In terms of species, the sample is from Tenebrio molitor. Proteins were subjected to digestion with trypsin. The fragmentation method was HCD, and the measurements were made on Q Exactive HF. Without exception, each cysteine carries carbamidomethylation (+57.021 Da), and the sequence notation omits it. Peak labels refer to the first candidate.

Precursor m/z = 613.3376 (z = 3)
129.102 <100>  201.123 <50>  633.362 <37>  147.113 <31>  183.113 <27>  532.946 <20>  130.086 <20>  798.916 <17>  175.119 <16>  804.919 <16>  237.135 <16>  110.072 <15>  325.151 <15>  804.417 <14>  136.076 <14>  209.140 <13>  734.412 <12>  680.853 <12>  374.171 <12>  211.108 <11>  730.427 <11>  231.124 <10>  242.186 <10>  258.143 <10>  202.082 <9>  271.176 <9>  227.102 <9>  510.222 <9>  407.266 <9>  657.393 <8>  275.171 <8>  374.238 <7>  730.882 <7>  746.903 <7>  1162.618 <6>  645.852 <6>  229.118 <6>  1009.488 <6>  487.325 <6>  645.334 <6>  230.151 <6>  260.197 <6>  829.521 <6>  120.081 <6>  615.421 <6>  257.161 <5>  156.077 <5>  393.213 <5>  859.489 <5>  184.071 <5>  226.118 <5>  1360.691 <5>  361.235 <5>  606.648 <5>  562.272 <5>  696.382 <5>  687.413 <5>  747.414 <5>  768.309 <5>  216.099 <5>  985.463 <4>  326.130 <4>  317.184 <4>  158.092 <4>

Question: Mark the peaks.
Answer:
147.113  y1 +K
275.171  y2 +Q
374.238  y3 +V
487.325  y4 +I
615.421  y5 +K
829.521  y7 +VD
645.334  y11^2+
1360.691  y12 +A
680.853  y12^2+
798.916  y14^2+ +HV
532.946  y14^3+
242.186  b2 +LK
1009.488  b9
129.102  y1-H2O
130.086  y1-NH3
257.161  y2-H2O
258.143  y2-NH3
361.235  b3-H2O
110.072  imm. H

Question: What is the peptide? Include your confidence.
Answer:
  LKHVASDEEVDKIVQK - very high